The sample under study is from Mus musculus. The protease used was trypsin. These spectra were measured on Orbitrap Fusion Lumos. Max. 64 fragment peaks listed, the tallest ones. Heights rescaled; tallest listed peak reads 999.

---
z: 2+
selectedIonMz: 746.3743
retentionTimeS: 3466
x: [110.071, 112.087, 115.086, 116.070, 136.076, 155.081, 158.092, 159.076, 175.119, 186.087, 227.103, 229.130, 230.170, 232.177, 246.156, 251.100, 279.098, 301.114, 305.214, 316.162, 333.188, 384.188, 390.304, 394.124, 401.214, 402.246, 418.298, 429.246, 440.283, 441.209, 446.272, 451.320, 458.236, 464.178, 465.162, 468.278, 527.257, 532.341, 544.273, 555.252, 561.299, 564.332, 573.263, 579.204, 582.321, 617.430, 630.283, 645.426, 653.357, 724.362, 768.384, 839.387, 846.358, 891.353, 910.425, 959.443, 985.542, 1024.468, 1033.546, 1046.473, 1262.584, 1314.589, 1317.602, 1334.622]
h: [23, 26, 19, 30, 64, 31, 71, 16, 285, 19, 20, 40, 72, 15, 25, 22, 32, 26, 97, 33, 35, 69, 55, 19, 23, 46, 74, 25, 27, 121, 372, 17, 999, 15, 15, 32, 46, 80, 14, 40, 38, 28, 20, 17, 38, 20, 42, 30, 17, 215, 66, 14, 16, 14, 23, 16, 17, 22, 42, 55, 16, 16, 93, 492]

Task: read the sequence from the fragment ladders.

The precursor appears at m/z 746.3743 with charge 2+; its neutral mass is 1490.734 Da.

Reading from the C-terminal end, the y series starts at water plus a proton (19.018):
y1 175.119: +156.101 = R
y2 246.156: +71.037 = A
y3 333.188: +87.032 = S
y4 446.272: +113.084 = L/I
y5 561.299: +115.027 = D
y6 724.362: +163.063 = Y
y7 839.387: +115.025 = D
y8 910.425: +71.038 = A
y9 1024.468: +114.043 = N
The whole peptide (MH+) lies 467.27 above the last y ion, matching Y with the terminal +304.21

b-ion series, N-terminus onward, starting at 1.007 (a proton):
b1 468.278: +467.271 = Y with the terminal +304.21
b2 582.321: +114.043 = N
b3 653.357: +71.036 = A
b4 768.384: +115.027 = D
b6 1046.473: +278.089 = a gap consistent with D + Y, or F + M, or M + M(+15.99)

The peptide [TMTpro]-YNADYDLSAR is the match, with a theoretical mass of 1490.733 Da. The mass differences alone cannot distinguish L from I.

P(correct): 99%
Fragment matches:
446.27 → y4
175.12 → y1
724.36 → y6
305.21 → intact tag
158.09 → y1-NH3
768.38 → b4
136.08 → Imm-Y
1046.47 → b6
229.13 → y2-NH3
582.32 → b2
561.30 → y5
333.19 → y3
316.16 → y3-NH3
468.28 → b1
440.28 → a1
301.11 → internal NAD
112.09 → Imm-R-NH3
246.16 → y2
429.25 → y4-NH3
910.43 → y8
1024.47 → y9
394.12 → internal DYD
653.36 → b3
464.18 → internal NADY
465.16 → internal ADYD
839.39 → y7
544.27 → y5-NH3
Another precursor seems to contribute: [TMTpro]-SLLNEGDGEPR [z=2] - y3 401.21, y4 458.24, y5 573.26, y6 630.28, b7 1033.55